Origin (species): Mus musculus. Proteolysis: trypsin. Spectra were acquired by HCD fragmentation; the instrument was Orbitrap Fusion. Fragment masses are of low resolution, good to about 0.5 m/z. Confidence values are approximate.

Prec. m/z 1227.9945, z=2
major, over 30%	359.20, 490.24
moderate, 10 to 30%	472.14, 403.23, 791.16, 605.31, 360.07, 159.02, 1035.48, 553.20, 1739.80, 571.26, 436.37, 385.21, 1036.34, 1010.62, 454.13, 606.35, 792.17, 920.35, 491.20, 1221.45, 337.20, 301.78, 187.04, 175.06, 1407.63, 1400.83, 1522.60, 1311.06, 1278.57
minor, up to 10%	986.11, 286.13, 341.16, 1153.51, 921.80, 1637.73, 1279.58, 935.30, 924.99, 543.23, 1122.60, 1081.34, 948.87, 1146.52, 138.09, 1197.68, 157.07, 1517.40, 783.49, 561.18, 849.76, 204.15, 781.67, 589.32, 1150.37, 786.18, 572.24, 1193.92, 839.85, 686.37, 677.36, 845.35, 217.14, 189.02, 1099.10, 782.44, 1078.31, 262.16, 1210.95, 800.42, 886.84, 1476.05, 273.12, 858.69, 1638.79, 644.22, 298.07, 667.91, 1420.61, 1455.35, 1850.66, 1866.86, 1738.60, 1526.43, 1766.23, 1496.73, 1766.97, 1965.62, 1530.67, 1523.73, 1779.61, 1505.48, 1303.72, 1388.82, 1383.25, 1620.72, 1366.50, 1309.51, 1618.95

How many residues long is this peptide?
21 amino acid residues.

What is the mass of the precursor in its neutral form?
Evaluating 2 × (m/z − 1.00728) gives 2453.974 Da.

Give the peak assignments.
  175.06 y1 +R
  262.16 y2 +S
  359.20 y3 +P
  605.31 y5 +DM
  920.35 y7 +EW
  1035.48 y8 +D
  1278.57 y10 +DQ
  1407.63 y11 +E
  1522.60 y12 +D
  1637.73 y13 +D
  1738.60 y14 +T
  187.04 b2 +SV
  403.23 b4 +DT
  589.32 b6 +SV
  1420.61 b13
  1850.66 b16 +DEW
  157.07 y1-H2O
  341.16 y3-H2O
  1146.52 y9-NH3
  1505.48 y12-NH3
  924.99 y15-H2O^2
  385.21 b4-H2O
  571.26 b6-H2O
  800.42 b8-H2O
  472.14 b5-H2O or y4-H2O
  490.24 y4 or b5
  360.07 y3+i
  1036.34 y8+i
  1279.58 y10+i
  1523.73 y12+i
  1638.79 y13+i

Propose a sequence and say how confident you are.
SVDTSVQTDDEDQDEWDMPSR (very high)